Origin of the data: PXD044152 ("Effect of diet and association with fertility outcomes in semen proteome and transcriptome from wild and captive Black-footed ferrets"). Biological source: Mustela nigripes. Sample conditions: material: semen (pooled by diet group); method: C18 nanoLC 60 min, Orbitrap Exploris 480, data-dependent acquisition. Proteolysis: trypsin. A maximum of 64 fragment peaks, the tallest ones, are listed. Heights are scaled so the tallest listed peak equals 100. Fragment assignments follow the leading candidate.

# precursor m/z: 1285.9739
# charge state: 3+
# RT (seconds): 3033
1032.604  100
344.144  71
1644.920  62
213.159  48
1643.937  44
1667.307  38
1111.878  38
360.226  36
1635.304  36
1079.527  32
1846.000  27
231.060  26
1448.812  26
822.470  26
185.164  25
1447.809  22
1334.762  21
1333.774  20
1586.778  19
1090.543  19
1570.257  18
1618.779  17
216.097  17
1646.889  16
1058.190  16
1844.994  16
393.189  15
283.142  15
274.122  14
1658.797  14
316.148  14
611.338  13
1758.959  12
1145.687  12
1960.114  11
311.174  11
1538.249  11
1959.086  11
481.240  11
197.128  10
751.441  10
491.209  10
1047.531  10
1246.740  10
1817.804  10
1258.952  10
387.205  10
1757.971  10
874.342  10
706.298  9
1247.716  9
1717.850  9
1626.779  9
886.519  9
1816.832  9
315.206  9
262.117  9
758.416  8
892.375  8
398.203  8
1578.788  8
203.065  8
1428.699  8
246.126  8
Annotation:
b2: 213.159
y32(2+): 1667.307
b3: 360.226
y32-CH4SO(2+): 1635.304
a2: 185.164
y31-CH4SO(2+): 1586.778
y30(2+): 1570.257
y31(2+): 1618.779
y3: 393.189
y32-NH3(2+): 1658.797
y30-CH4SO(2+): 1538.249
y27(2+): 1428.699
Leading candidate: VIFYPPPGEGALLLASYTWSDAAASFAGLRPEDAM[+15.9949]R, probability 0.60